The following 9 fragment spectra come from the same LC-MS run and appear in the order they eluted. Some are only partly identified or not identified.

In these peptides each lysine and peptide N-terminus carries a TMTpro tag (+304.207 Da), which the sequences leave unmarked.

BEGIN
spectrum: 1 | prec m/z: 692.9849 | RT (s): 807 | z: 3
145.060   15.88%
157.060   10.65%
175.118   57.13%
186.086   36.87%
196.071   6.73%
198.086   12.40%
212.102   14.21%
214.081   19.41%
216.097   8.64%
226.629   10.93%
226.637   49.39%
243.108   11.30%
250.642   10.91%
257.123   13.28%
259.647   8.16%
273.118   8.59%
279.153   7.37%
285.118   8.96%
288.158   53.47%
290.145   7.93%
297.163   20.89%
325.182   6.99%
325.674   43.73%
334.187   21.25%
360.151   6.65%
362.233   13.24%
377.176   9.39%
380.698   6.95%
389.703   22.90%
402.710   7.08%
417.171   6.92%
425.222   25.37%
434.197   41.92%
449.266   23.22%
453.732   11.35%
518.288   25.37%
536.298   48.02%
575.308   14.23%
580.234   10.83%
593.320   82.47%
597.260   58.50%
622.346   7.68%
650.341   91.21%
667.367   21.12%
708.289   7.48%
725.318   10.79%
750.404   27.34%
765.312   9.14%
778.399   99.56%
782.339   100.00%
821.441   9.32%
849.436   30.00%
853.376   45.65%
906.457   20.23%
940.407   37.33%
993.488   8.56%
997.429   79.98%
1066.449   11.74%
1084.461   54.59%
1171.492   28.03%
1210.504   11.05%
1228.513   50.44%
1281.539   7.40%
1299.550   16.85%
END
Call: GSSGGQAGSSGSAGQYGSDR
How sure: very strong
Precursor mass error: -4.8 ppm
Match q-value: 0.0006
Protein: Myozenin-1 (Myoz1, Q9JK37)
Residues: 110-129
Peak labels:
145.060	internal SG
175.118	y1
186.086	internal GQ
198.086	internal AGS-H2O
216.097	internal AGS
243.108	internal GGQ
257.123	internal GQA
273.118	y2-NH3
290.145	y2
360.151	y3-NH3
362.233	b1
377.176	y3
417.171	y4-NH3
434.197	y4
449.266	b2
518.288	b3-H2O
536.298	b3
575.308	b4-H2O
580.234	y5-NH3
593.320	b4
597.260	y5
622.346	a5
650.341	b5
708.289	y6-NH3
725.318	y6
750.404	a6
765.312	y7-NH3
778.399	b6
782.339	y7
821.441	a7
849.436	b7
853.376	y8
906.457	b8
940.407	y9
993.488	b9
997.429	y10
1066.449	y11-H2O
1084.461	y11
1171.492	y12
1210.504	y13-H2O
1228.513	y13
1281.539	y14-H2O
1299.550	y14

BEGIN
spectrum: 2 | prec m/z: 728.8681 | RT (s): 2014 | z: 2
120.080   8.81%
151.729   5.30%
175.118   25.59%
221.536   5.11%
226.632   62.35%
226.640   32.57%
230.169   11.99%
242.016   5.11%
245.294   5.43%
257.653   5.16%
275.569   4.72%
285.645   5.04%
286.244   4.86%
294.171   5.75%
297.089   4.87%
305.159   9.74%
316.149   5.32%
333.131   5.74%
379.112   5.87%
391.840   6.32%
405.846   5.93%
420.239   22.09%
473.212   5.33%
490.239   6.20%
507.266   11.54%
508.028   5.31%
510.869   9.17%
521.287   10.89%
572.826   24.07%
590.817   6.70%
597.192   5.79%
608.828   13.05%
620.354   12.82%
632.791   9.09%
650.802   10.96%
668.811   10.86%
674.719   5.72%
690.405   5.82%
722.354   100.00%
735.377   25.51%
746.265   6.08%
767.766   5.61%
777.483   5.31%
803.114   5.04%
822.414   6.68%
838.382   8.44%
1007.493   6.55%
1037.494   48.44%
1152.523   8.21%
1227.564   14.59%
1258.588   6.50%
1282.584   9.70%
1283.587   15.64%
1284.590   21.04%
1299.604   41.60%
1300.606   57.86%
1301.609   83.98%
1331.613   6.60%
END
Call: DTVDSQGQFR
How sure: very strong
Precursor mass error: -4.3 ppm
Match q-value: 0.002
Protein: Dynein axonemal assembly factor 5 (Dnaaf5, B9EJR8)
Residues: 636-645
Peak labels:
120.080	immonium F
175.118	y1
305.159	y2-NH3
316.149	internal TVD
420.239	b1
490.239	y4-NH3
507.266	y4
521.287	b2
620.354	b3
722.354	y6
735.377	b4
822.414	b5
1007.493	b7
1037.494	y9

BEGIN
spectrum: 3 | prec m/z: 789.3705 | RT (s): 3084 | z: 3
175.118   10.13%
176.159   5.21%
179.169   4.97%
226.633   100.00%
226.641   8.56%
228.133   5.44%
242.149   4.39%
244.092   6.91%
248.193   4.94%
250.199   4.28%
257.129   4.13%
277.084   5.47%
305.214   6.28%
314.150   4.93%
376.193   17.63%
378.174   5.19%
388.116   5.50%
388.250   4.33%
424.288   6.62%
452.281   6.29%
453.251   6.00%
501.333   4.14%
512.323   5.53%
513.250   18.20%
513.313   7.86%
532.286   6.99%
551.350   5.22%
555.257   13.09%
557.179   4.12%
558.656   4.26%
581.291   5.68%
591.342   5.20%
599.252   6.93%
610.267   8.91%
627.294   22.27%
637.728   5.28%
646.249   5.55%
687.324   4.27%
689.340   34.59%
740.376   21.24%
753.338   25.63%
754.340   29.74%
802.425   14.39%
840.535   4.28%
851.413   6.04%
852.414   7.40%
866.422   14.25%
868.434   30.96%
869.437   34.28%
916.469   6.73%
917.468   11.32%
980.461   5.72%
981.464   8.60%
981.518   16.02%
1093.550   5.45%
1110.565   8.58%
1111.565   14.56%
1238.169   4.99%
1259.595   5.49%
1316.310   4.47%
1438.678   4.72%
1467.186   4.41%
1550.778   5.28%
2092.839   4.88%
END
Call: M(+15.99)EGDLNEM(+15.99)EIQLNHSNR
How sure: very strong
Precursor mass error: -2.8 ppm
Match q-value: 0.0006
Peak labels:
175.118	y1
257.129	y4^2
305.214	whole tag
314.150	y5^2
376.193	y3
513.250	y4
581.291	b2
610.267	y5-NH3
627.294	y5
689.340	b4-CH4SO
740.376	y6
753.338	b4
802.425	b5-CH4SO
851.413	y7-NH3
866.422	b5
868.434	y7
869.437	y7 M+1
916.469	b6-CH4SO
980.461	b6
981.518	y8
1110.565	y9

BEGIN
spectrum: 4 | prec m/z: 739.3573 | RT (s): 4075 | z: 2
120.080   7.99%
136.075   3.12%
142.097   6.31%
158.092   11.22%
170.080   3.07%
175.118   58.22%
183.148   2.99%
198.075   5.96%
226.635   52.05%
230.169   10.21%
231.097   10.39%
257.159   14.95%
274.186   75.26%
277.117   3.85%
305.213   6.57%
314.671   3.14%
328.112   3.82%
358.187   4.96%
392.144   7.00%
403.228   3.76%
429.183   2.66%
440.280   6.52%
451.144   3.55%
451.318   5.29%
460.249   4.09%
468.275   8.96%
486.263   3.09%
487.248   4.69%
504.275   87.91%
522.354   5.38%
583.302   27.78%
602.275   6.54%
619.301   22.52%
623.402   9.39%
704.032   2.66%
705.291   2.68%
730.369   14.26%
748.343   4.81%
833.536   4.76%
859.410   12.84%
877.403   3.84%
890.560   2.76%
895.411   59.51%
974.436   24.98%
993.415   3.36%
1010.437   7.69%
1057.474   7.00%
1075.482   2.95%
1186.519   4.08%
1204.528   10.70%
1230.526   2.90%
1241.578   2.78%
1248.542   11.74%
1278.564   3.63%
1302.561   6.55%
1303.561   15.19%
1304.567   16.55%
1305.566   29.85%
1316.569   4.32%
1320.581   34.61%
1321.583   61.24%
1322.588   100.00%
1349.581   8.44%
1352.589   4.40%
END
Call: YDFEDTEVR
How sure: very strong
Precursor mass error: -3.8 ppm
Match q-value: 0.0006
Protein: Voltage-dependent L-type calcium channel subunit alpha-1S (Cacna1s, Q02789)
Residues: 585-593
Peak labels:
120.080	immonium F
136.075	immonium Y
158.092	y1-NH3
175.118	y1
231.097	internal TE
257.159	y2-NH3
274.186	y2
277.117	internal FE
305.213	whole tag
392.144	internal DFE
403.228	y3
440.280	a1
468.275	b1
486.263	y4-H2O
487.248	y4-NH3
504.275	y4
583.302	b2
602.275	y5-NH3
619.301	y5
730.369	b3
748.343	y6
859.410	b4
877.403	y7-H2O
895.411	y7
974.436	b5
993.415	y8-NH3
1010.437	y8
1057.474	b6-H2O
1075.482	b6
1186.519	b7-H2O
1204.528	b7

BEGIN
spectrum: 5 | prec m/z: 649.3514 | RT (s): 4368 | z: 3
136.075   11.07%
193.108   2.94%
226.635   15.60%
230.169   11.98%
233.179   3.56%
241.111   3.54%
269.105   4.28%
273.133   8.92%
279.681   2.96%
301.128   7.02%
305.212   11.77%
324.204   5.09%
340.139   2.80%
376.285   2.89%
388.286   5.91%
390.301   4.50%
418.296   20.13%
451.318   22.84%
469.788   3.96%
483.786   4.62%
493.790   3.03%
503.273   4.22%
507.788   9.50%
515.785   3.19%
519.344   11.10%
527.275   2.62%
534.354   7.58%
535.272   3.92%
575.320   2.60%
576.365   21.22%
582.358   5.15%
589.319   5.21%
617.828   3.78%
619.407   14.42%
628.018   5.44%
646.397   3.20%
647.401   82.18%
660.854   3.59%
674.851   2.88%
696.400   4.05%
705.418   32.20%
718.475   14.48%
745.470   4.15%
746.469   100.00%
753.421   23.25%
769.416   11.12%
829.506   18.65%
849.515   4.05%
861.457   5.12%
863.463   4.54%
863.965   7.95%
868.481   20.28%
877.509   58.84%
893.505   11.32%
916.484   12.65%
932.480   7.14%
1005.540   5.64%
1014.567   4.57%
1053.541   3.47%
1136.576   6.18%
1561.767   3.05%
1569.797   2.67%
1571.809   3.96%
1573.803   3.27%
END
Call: LTGAVM(+15.99)HYGNMK
How sure: weak
Lower-ranked matches: LTGAVMHYGNM(+15.99)K (weak)
The site of the modification is ambiguous.
Peak labels for the first candidate:
136.075	immonium Y
273.133	internal HY-CO
301.128	internal HY
305.212	whole tag
390.301	a1
418.296	b1
451.318	y1
515.785	b7^2
519.344	b2
527.275	y6^2
576.365	b3
582.358	y2
619.407	a4
628.018	precursor-CH4SO^3
647.401	b4
696.400	y3
718.475	a5
746.469	b5
753.421	y4
829.506	b6-CH4SO
893.505	b6
916.484	y5
1053.541	y6
1136.576	y7-CH4SO

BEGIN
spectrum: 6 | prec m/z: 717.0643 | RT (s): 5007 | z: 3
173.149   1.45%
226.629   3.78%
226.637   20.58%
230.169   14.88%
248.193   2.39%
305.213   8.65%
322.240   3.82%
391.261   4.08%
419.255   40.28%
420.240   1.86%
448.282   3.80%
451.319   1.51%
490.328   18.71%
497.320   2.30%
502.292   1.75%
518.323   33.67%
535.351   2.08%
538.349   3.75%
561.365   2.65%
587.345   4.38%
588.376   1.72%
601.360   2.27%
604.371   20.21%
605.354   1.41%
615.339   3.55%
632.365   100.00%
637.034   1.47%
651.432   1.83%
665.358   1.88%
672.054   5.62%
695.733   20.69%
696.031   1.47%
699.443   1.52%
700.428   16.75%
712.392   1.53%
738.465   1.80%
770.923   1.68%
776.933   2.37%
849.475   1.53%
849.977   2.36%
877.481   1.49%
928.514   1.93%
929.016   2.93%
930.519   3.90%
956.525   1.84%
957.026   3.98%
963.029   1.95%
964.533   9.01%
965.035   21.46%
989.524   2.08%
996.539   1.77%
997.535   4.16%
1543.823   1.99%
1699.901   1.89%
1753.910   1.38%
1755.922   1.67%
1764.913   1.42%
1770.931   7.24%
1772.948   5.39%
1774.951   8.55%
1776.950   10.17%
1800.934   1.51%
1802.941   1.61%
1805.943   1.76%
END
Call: M(+15.99)NVFNTEVRSLSK
How sure: strong
Precursor mass error: -6.9 ppm
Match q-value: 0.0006
Protein: Sarcoplasmic/endoplasmic reticulum calcium ATPase 1 (Atp2a1, Q8R429)
Residues: 452-464
Peak labels:
305.213	whole tag
451.319	y1
497.320	y6^2
502.292	b2-CH4SO
538.349	y2
601.360	b3-CH4SO
651.432	y3
665.358	b3
695.733	precursor-CH4SO^3
738.465	y4
849.475	y12^2
849.977	y12^2 M+1

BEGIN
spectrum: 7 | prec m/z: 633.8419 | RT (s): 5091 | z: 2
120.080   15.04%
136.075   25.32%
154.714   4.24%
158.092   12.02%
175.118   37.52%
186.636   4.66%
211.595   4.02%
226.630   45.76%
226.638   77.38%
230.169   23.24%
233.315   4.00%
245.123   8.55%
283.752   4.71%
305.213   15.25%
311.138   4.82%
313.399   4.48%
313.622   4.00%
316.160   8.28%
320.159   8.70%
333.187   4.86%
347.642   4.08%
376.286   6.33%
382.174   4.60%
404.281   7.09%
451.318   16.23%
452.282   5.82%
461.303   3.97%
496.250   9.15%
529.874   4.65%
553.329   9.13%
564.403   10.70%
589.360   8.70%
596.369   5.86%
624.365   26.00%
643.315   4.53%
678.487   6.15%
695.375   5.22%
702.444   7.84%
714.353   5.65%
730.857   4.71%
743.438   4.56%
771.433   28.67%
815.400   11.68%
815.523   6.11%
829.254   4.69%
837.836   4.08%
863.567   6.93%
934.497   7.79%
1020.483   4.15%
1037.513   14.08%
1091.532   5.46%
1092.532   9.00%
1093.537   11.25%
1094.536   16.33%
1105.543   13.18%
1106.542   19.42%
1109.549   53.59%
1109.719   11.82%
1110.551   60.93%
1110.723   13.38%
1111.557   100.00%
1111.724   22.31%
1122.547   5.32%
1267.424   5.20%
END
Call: FTAFYASR
How sure: very strong
Precursor mass error: -2.9 ppm
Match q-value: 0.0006
Protein: Cullin-1 (Cul1, Q9WTX6)
Residues: 566-573
Peak labels:
120.080	immonium F
136.075	immonium Y
158.092	y1-NH3
175.118	y1
245.123	y2-NH3
305.213	whole tag
316.160	y3-NH3
320.159	internal TAF
333.187	y3
382.174	internal AFY
452.282	b1
496.250	y4
553.329	b2
596.369	a3
624.365	b3
643.315	y5
714.353	y6
743.438	a4
771.433	b4
815.400	y7
934.497	b5

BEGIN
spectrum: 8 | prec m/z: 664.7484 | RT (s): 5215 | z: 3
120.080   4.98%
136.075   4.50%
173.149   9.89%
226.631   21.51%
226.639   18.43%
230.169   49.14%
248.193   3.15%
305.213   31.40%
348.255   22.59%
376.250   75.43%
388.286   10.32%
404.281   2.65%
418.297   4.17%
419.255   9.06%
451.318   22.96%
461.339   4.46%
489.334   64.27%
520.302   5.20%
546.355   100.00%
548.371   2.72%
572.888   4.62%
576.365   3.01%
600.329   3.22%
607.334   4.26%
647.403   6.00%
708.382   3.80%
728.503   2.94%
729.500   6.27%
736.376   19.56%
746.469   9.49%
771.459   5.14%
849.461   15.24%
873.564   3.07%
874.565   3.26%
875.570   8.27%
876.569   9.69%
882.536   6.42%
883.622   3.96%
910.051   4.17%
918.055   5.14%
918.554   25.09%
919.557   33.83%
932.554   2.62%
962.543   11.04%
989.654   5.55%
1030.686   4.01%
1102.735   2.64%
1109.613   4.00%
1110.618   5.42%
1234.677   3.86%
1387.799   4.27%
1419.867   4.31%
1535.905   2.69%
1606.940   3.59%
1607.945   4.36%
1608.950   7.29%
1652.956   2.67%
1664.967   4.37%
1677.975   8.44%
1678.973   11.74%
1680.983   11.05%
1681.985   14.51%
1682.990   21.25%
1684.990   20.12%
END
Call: NTSELLFKK
How sure: strong
Precursor mass error: -0.2 ppm
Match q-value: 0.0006
Protein: Oxidoreductase NAD-binding domain-containing protein 1 (Oxnad1, Q8VE38)
Residues: 217-225
Peak labels:
120.080	immonium F
305.213	whole tag
419.255	b1
451.318	y1
520.302	b2
607.334	b3
708.382	a4
736.376	b4
771.459	b8^2
849.461	b5
883.622	y2
962.543	b6
1030.686	y3
1109.613	b7
1110.618	b7 M+1

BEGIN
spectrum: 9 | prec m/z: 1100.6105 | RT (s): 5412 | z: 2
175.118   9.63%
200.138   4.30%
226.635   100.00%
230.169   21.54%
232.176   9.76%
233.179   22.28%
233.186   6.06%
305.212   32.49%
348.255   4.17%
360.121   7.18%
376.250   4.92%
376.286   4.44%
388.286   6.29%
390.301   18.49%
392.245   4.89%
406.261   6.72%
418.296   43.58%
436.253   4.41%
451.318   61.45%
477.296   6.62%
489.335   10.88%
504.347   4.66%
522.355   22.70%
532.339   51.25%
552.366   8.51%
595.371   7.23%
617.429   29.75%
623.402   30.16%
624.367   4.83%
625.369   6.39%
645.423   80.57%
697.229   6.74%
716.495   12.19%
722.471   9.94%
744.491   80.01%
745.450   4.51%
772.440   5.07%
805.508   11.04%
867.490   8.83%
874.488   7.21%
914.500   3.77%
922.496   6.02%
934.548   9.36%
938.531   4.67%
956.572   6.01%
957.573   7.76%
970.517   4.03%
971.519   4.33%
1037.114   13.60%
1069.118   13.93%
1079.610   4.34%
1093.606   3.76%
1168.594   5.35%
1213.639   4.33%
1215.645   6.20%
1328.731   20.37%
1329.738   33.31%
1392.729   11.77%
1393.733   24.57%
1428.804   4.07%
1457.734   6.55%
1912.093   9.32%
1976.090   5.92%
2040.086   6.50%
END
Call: INIVPDM(+15.99)VEM(+15.99)VTAK
How sure: very strong
Precursor mass error: -3.4 ppm
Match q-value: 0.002
Protein: Nebulin (Neb, A0A571BF58)
Residues: 5513-5526
Peak labels:
305.212	whole tag
360.121	internal PDM(+15.99)
390.301	a1
418.296	b1
451.318	y1
504.347	a2
522.355	y2
532.339	b2
617.429	a3
623.402	y3
645.423	b3
716.495	a4
722.471	y4
744.491	b4
805.508	y5-CH4SO
934.548	y6-CH4SO
956.572	b6
1079.610	y7-H2O
1392.729	y10-CH4SO

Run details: The origin of the sample is Mus musculus. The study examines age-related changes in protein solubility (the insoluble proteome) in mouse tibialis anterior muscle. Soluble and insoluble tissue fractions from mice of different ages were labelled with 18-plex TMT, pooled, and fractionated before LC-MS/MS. Tissue fractions run on short SDS gels, in-gel trypsin digestion, 18-plex TMT labelling, pooled, basic pH reverse-phase HPLC fractionation, nano C18 LC-MS/MS (90 min) on Orbitrap Exploris 480, data-dependent HCD. Conditions of this sample: material: tibialis anterior muscle; fraction: 30. Digestion of the proteins employed trypsin. Mass spectrometer: Orbitrap Exploris 480. Fragmentation method: HCD.